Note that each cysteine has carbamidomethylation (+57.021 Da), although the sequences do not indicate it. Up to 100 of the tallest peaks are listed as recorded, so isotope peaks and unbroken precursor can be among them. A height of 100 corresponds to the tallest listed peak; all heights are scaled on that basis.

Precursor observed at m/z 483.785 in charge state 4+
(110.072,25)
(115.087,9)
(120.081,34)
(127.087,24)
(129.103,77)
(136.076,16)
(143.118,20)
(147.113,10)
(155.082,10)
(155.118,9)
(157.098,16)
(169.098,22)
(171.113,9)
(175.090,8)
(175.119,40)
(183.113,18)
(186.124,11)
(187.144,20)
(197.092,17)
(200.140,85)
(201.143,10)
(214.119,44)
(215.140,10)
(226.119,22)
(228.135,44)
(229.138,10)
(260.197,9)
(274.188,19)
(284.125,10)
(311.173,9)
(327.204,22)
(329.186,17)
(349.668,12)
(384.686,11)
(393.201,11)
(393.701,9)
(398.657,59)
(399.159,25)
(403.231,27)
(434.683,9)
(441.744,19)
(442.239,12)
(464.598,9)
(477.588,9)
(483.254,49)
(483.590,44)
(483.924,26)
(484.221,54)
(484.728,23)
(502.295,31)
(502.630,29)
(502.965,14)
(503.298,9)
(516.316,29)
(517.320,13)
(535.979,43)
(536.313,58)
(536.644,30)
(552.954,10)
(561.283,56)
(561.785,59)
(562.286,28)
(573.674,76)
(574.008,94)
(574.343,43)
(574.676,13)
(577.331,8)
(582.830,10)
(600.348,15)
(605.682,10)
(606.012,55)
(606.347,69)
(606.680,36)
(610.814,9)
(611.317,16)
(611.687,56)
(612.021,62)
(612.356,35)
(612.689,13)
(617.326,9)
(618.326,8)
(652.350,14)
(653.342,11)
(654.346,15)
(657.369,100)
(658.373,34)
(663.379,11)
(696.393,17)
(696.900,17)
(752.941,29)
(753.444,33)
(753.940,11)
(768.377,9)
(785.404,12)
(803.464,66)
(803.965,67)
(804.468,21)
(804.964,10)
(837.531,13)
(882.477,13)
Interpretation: VNLTIARPGKPQPGNTIR
Estimated probability: 99%
Other candidates: none close
PTMs: none
Chemical formula: C84H146N28O24
Matched intensity: 47%
Cleavages seen: 9 of 17
Protein match: Ligand of Numb protein X 2 (LNX2, Q8N448)
Precursor neutral mass: 1931.111 Da
Identified fragments:
175.119  y1
657.369  y6
329.186  y6++
882.477  y8
441.744  y8++
582.830  y11++
696.393  y13++
464.598  y13+++
752.941  y14++
502.295  y14+++
803.464  y15++
535.979  y15+++
573.674  y16+++
611.687  y17+++
214.119  b2
327.204  b3
197.092  b2-NH3
186.124  a2
483.254  internal PGNTI
502.630  y14+++ M+1
502.965  y14+++ M+2
503.298  y14+++ M+3
536.313  y15+++ M+1
536.644  y15+++ M+2
574.008  y16+++ M+1
574.343  y16+++ M+2
574.676  y16+++ M+3
612.021  y17+++ M+1
612.356  y17+++ M+2
612.689  y17+++ M+3
658.373  y6 M+1
696.900  y13++ M+1
753.444  y14++ M+1
753.940  y14++ M+2
803.965  y15++ M+1
804.468  y15++ M+2
804.964  y15++ M+3

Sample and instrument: The sample was prepared from Homo sapiens. Recorded for this sample: strain: HEK293T; medium: DMEM with 10% fetal calf serum and 2 mM glutamine; method: Q Exactive, HCD, label-free. The digest was prepared with trypsin. Note that fragmentation was by HCD.